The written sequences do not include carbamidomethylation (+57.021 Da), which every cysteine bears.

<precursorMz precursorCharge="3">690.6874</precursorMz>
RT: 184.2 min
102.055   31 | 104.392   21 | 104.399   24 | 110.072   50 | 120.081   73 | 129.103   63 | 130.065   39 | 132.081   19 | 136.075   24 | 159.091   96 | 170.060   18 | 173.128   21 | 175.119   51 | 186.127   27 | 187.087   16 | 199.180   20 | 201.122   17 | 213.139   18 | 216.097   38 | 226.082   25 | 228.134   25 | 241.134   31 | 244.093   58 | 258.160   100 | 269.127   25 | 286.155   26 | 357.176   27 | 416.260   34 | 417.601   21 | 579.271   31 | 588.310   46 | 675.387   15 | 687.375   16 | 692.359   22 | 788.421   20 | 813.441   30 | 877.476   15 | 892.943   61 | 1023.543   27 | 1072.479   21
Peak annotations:
* 175.119 = y1
* 416.260 = y3
* 588.310 = y5
* 687.375 = y6
* 788.421 = y7
* 892.943 = y15++
* 286.155 = b2
* 1072.479 = b8
* 258.160 = a2
* 357.176 = int. DLQ
* 102.055 = imm E
* 159.091 = imm W
Sequences that fit:
* WVWGEREEPLTVGDLQR: 90%
Modifications: none; Formula: C93H140N26O28; Calculated mass: 2069.0330 Da; Bond coverage: 7 of 16; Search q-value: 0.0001; Taxon: Bordetella bronchiseptica; Neutral mass: 2069.040 Da; Order not fixed by the main ion series: W1-V2, W3-E8, P9-L10, G13-D14, L15-Q16

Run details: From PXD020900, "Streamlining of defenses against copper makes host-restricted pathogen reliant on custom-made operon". Derived from Bordetella bronchiseptica. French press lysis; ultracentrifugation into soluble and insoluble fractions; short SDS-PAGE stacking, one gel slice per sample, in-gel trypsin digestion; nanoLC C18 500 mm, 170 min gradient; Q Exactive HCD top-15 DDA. Sample details: material: cells; medium: Stainer-Scholte medium. Proteins were proteolysed with trypsin. MS used: Q Exactive.